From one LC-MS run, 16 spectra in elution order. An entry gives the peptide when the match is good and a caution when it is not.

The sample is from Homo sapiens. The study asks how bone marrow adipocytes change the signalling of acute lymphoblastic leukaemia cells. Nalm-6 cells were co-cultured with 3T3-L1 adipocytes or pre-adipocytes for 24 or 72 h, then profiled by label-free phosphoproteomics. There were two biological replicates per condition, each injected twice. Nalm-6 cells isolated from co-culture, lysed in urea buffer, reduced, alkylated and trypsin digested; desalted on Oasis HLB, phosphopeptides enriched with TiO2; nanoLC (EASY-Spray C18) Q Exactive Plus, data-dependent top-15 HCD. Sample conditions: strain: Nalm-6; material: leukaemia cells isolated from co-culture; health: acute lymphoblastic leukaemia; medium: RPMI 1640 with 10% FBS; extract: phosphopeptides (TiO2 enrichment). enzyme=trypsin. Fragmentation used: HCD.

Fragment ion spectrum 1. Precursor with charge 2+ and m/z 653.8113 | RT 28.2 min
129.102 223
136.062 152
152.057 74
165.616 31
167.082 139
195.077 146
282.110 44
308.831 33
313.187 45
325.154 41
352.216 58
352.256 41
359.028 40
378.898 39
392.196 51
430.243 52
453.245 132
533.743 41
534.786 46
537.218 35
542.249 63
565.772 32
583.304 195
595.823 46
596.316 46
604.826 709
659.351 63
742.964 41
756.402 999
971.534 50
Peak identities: 430.243 y4, 659.351 y7 +ASA, 756.402 y8 +P, 971.534 y10 +SK, 325.154 b4-H3PO4, 453.245 b5-H3PO4, 604.826 prec-H3PO4++, 313.187 int. PSK
Peptide matches: {"AS[Phospho]PSKPASAPASR": "98%"}
Share of listed intensity explained: 56%

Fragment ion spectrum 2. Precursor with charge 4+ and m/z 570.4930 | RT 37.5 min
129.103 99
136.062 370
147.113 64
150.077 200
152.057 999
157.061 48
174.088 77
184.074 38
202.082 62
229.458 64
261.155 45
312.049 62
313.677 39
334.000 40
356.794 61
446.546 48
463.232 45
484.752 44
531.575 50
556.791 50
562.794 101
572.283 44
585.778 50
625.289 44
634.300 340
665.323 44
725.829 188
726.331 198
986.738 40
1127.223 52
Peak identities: 147.113 y1 +K, 261.155 y2 +N, 463.232 y4 +MA, 665.323 y6 +TT, 585.778 y11++, 634.300 y12++ +P, 202.082 b2 +NS, 129.103 y1-H2O, 625.289 y12-H2O++, 725.829 y15-H3PO4++, 184.074 b2-H2O, 174.088 a2, 726.331 y15-H3PO4++ isotope
Peptide matches: {"NSGSSQGLGGS[Phospho]PGSHSHTTMANK": "75%", "NSGSSQGLGGSPGS[Phospho]HSHTTMANK": "5%"}
The fragments leave the site open.

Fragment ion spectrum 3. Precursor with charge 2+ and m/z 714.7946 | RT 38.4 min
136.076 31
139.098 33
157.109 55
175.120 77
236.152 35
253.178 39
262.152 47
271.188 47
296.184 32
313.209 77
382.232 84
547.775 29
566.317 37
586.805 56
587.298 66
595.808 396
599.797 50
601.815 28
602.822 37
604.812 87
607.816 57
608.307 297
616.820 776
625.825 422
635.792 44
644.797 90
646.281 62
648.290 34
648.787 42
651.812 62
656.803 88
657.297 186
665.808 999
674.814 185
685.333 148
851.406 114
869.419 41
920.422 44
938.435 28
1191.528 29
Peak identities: 175.120 y1 +R, 262.152 y2 +S, 685.333 y5 +PYY, 313.209 b2 +RR, 157.109 y1-H2O, 851.406 y7-H3PO4, 296.184 b2-NH3, 382.232 b3-H3PO4, 646.281 b5-H3PO4, 665.808 prec-H3PO4++, 136.076 imm. Y
Peptide matches: {"RRS[Phospho]PS[Phospho]PYYSR": "99%"}
Share of listed intensity explained: 34%

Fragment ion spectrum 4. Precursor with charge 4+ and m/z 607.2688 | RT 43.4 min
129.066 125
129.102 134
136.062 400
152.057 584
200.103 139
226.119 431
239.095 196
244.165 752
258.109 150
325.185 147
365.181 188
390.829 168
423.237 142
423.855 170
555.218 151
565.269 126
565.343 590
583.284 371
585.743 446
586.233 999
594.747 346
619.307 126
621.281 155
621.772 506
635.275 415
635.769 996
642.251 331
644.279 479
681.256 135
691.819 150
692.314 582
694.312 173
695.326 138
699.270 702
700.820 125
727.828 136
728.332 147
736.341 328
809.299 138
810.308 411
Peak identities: 244.165 y2 +PK, 555.218 y5 +GSS[Phospho], 642.251 y6 +S, 699.270 y7 +G, 258.109 b2 +QE, 594.747 b10++, 644.279 b11++ +V, 700.820 b12++ +L, 736.341 b13++ +A, 129.102 y1-H2O, 681.256 y7-H2O, 810.308 y8-NH3, 365.181 y8-H3PO4++, 585.743 b10-H2O++, 586.233 b10-NH3++, 635.275 b11-H2O++, 635.769 b11-NH3++, 691.819 b12-H2O++, 692.314 b12-NH3++, 727.828 b13-NH3++, 200.103 int. AQ, 226.119 int. PQ, 325.185 int. PQV, 728.332 b13-NH3++ isotope
Peptide matches: {"QESC[Carbamidomethyl]SPHHPQVLAQQGSGSS[Phospho]PK": "80%", "QESC[Carbamidomethyl]SPHHPQVLAQQGSGS[Phospho]SPK": "10%"}
The fragments leave the site open.

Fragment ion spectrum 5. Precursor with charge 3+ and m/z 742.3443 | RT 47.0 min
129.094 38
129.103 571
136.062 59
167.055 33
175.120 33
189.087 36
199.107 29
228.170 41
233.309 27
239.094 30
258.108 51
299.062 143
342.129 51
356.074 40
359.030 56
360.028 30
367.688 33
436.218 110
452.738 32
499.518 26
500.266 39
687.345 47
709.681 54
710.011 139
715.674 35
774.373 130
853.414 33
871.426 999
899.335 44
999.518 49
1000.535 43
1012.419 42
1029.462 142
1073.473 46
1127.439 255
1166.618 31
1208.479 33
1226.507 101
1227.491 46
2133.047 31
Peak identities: 175.120 y1 +R, 687.345 y6, 774.373 y7 +S, 871.426 y8 +P, 436.218 y8++, 999.518 y9 +K, 500.266 y9++, 899.335 b8, 1012.419 b9 +L, 1127.439 b10 +D, 1226.507 b11 +V, 853.414 y8-H2O, 1029.462 b10-H3PO4, 1208.479 b11-H2O, 709.681 prec-H3PO4+++, 228.170 int. VK, 258.108 int. QE
Peptide matches: {"SRSGS[Phospho]SQELDVKPSASPQER": "25%", "S[Phospho]RSGSSQELDVKPSASPQER": "25%", "SRSGSS[Phospho]QELDVKPSASPQER": "20%", "SRS[Phospho]GSSQELDVKPSASPQER": "20%"}
The fragments leave the site open.

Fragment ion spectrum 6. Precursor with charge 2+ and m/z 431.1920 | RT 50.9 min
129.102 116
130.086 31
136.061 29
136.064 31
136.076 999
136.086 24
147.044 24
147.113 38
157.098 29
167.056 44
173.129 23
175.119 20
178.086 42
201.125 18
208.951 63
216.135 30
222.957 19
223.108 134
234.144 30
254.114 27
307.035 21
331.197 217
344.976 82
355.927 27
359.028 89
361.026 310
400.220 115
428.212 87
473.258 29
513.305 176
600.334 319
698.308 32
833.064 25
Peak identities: 147.113 y1 +K, 234.144 y2 +S, 331.197 y3 +P, 698.308 y6 +SLS[Phospho], 129.102 y1-H2O, 130.086 y1-NH3, 216.135 y2-H2O, 400.220 y4-H3PO4, 513.305 y5-H3PO4, 600.334 y6-H3PO4, 223.108 a2, 173.129 int. SL-CO, 201.125 int. SL, 136.076 imm. Y
Peptide matches: {"YSLS[Phospho]PSK": "95%"}
Share of listed intensity explained: 69%

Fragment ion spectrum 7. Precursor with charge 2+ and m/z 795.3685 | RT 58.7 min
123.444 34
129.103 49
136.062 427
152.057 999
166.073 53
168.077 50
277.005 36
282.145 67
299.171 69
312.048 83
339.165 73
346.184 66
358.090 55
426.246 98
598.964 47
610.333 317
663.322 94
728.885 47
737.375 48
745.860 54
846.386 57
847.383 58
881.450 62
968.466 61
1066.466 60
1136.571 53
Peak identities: 426.246 y4, 610.333 y6 +PS, 1066.466 y10, 299.171 b3 +QGL, 881.450 y9-H3PO4, 968.466 y10-H3PO4, 1136.571 y12-H3PO4, 168.077 b2-H2O, 282.145 b3-NH3, 339.165 b4-NH3
Peptide matches: {"QGLGPASTTS[Phospho]PSPGPR": "70%", "QGLGPASTT[Phospho]SPSPGPR": "10%", "QGLGPAST[Phospho]TSPSPGPR": "10%"}
The fragments leave the site open.

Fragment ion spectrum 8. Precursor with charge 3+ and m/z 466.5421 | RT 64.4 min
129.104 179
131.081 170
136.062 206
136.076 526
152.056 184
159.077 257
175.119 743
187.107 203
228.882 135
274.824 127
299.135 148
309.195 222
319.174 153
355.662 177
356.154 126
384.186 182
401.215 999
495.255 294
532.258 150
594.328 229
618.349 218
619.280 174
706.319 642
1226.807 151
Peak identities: 175.119 y1 +R, 401.215 y3 +PE, 532.258 y4 +M, 706.319 y6 +SS, 159.077 b2 +SA, 384.186 y3-NH3, 299.135 b4-H3PO4, 495.255 b6-H3PO4, 594.328 b7-H3PO4, 131.081 a2, 187.107 int. VS
Peptide matches: {"SAAS[Phospho]PVVSSMPER": "95%"}
Share of listed intensity explained: 61%

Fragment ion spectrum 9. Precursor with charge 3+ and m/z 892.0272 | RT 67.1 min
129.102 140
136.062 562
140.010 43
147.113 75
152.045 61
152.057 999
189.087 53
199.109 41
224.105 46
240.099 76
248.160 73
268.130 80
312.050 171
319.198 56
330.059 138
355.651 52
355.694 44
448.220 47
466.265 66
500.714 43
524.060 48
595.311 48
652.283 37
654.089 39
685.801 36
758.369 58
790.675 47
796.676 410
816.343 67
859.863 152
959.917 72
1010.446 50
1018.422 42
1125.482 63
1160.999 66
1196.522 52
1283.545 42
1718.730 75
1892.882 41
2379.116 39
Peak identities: 147.113 y1 +K, 248.160 y2 +T, 319.198 y3 +A, 466.265 y4 +F, 595.311 y5 +E, 758.369 y6 +Y, 448.220 y7++ +H, 1010.446 y8 +D, 1125.482 y9 +D, 1196.522 y10 +A, 1283.545 y11 +S, 685.801 y12++ +S, 816.343 y15++ +SSS, 1718.730 y16 +S, 859.863 y16++, 959.917 y18++ +SI, 189.087 b2 +ST, 129.102 y1-H2O
Peptide matches: {"STS[Phospho]PTSDSISSSSSSADDHYEFATK": "75%", "STSPTS[Phospho]DSISSSSSSADDHYEFATK": "10%", "STSPT[Phospho]SDSISSSSSSADDHYEFATK": "10%"}
The fragments leave the site open.

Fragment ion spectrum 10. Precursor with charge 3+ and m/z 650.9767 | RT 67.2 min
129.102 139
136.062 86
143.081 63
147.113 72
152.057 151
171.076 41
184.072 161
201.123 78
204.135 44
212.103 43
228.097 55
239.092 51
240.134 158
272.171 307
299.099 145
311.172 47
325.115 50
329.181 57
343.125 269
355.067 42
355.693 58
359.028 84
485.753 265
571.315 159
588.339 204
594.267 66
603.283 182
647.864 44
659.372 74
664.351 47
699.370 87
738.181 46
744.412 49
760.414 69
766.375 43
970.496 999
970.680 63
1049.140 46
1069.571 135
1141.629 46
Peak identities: 272.171 y2 +PR, 744.412 y6, 970.496 y8 +PE, 485.753 y8++, 1069.571 y9 +V, 699.370 y13++, 171.076 b2-H3PO4, 228.097 b3-H3PO4, 343.125 b4-H3PO4, 201.123 int. TV, 329.181 int. AGTV
Peptide matches: {"S[Phospho]TGDIAGTVVPETNKEPR": "55%", "ST[Phospho]GDIAGTVVPETNKEPR": "30%"}
The fragments leave the site open.

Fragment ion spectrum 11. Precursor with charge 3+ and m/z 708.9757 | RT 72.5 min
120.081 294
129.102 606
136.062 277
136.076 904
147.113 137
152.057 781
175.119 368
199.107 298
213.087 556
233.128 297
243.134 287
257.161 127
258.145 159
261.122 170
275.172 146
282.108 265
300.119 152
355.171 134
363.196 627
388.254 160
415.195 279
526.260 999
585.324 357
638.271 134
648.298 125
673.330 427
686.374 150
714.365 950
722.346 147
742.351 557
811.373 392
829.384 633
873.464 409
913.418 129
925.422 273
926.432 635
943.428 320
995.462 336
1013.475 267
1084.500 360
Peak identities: 175.119 y1 +R, 363.196 y3 +ST, 526.260 y4 +Y, 673.330 y5 +F, 585.324 b5, 714.365 b6 +E, 926.432 b8 +PD, 1013.475 b9 +S, 1084.500 b10 +A, 742.351 y6-H3PO4, 829.384 y7-H3PO4, 415.195 y7-H3PO4++, 943.428 y8-H3PO4, 995.462 b9-H2O, 686.374 a6, 213.087 int. PD, 282.108 int. PDS-H2O, 300.119 int. PDS, 120.081 imm. F, 136.076 imm. Y
Peptide matches: {"KLDVEEPDSANSS[Phospho]FYSTR": "95%"}
Share of listed intensity explained: 65%

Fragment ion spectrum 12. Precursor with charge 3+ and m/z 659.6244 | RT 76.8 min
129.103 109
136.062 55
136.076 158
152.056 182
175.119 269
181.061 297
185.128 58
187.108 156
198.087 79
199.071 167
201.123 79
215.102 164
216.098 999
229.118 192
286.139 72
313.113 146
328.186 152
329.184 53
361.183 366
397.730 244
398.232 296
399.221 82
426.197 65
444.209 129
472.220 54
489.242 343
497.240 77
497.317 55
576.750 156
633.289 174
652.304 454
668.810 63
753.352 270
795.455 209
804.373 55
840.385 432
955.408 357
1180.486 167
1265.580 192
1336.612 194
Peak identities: 175.119 y1 +R, 361.183 y3 +GE, 489.242 y4 +Q, 652.304 y5 +Y, 753.352 y6 +T, 840.385 y7 +S, 955.408 y8 +D, 216.098 b2 +SQ, 329.184 b3 +I, 444.209 b4 +D, 472.220 y4-NH3, 576.750 y10-H3PO4++, 1265.580 y11-H3PO4, 633.289 y11-H3PO4++, 1336.612 y12-H3PO4, 668.810 y12-H3PO4++, 198.087 b2-H2O, 199.071 b2-NH3, 426.197 b4-H2O, 185.128 int. AL, 187.108 int. DV-CO, 201.123 int. ID-CO, 215.102 int. DV, 229.118 int. ID, 286.139 int. DVA, 328.186 int. IDV, 399.221 int. IDVA, 136.076 imm. Y
Peptide matches: {"SQIDVALS[Phospho]QDSTYQGER": "99%"}
Share of listed intensity explained: 76%

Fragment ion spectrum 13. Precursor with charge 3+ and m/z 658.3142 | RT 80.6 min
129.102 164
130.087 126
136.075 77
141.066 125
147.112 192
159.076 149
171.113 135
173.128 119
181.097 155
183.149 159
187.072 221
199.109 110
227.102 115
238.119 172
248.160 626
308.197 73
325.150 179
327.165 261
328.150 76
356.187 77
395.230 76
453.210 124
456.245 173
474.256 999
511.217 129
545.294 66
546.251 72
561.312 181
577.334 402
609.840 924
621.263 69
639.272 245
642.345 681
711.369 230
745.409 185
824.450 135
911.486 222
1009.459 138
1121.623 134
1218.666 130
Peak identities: 147.112 y1 +K, 248.160 y2 +T, 474.256 y4 +PE, 545.294 y5 +A, 642.345 y6 +P, 1009.459 y9 +SLS[Phospho], 187.072 b2 +AD, 129.102 y1-H2O, 130.087 y1-NH3, 456.245 y4-H2O, 711.369 y7-H3PO4, 356.187 y7-H3PO4++, 824.450 y8-H3PO4, 911.486 y9-H3PO4, 1121.623 y11-H3PO4, 561.312 y11-H3PO4++, 1218.666 y12-H3PO4, 609.840 y12-H3PO4++, 511.217 b6-H2O, 639.272 b7-H2O, 159.076 a2, 171.113 int. PT-CO, 181.097 int. PT-H2O, 199.109 int. PT, 227.102 int. PE, 308.197 int. PPL, 327.165 int. PTQ, 328.150 int. PET, 395.230 int. PPLS
Peptide matches: {"ADSGPTQPPLSLS[Phospho]PAPETK": "99%"}
Share of listed intensity explained: 80%

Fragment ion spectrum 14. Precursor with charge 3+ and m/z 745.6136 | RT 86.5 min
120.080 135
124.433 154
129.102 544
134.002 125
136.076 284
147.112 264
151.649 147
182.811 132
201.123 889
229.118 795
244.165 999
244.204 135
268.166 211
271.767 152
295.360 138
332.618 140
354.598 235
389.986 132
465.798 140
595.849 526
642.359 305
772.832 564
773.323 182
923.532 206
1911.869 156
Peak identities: 147.112 y1 +K, 244.165 y2 +P, 773.323 y13++, 229.118 b2 +VE, 129.102 y1-H2O, 201.123 a2, 120.080 imm. F, 136.076 imm. Y
Peptide matches: {"VEMYS[Phospho]GS[Phospho]DDDDDFNKLPK": "30%", "VEMY[Phospho]SGS[Phospho]DDDDDFNKLPK": "15%", "VEMY[Phospho]S[Phospho]GSDDDDDFNKLPK": "10%"}
The fragments leave the site open.

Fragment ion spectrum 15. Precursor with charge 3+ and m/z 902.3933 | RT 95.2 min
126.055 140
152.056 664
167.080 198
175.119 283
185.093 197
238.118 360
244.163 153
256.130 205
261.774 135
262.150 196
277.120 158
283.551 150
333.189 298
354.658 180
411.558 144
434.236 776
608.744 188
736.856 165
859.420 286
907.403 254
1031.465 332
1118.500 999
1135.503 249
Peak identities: 175.119 y1 +R, 262.150 y2 +S, 333.189 y3 +A, 434.236 y4 +T, 608.744 y11++, 907.403 b8, 1135.503 b10 +PM, 859.420 y8-H3PO4, 1031.465 y10-H3PO4, 1118.500 y11-H3PO4, 736.856 y15-H3PO4++, 167.080 int. PS-H2O, 185.093 int. PS, 238.118 int. PSA-H2O, 256.130 int. PSA, 277.120 int. EF
Peptide matches: {"VTTEEFEAPMPSAVSGDDS[Phospho]QLTASR": "90%"}
Share of listed intensity explained: 77%

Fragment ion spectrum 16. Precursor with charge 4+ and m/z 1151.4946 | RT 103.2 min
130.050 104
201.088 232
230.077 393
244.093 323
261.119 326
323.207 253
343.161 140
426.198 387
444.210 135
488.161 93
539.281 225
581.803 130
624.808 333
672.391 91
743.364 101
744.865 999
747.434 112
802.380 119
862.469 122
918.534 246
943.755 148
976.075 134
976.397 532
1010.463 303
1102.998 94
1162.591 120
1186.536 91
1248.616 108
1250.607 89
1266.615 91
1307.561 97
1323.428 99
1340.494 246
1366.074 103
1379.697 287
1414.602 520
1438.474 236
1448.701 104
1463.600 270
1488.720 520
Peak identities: 672.391 y5, 918.534 y7 +FV, 1162.591 y9 +ED, 581.803 y9++, 1488.720 y12 +PND, 744.865 y12++, 802.380 y13++ +D, 1010.463 y17++, 201.088 b2 +AE, 1250.607 b12, 1463.600 y25-H3PO4++, 1448.701 b14-H2O, 323.207 int. PPK
Peptide matches: {"AEPPKPEVVDSTESIPVS[Phospho]DEDS[Phospho]DAMVDDPNDEDFVPFRPR": "25%", "AEPPKPEVVDSTES[Phospho]IPVS[Phospho]DEDSDAMVDDPNDEDFVPFRPR": "5%", "AEPPKPEVVDSTES[Phospho]IPVSDEDS[Phospho]DAMVDDPNDEDFVPFRPR": "5%", "AEPPKPEVVDS[Phospho]TESIPVS[Phospho]DEDSDAMVDDPNDEDFVPFRPR": "5%"}
The fragments leave the site open.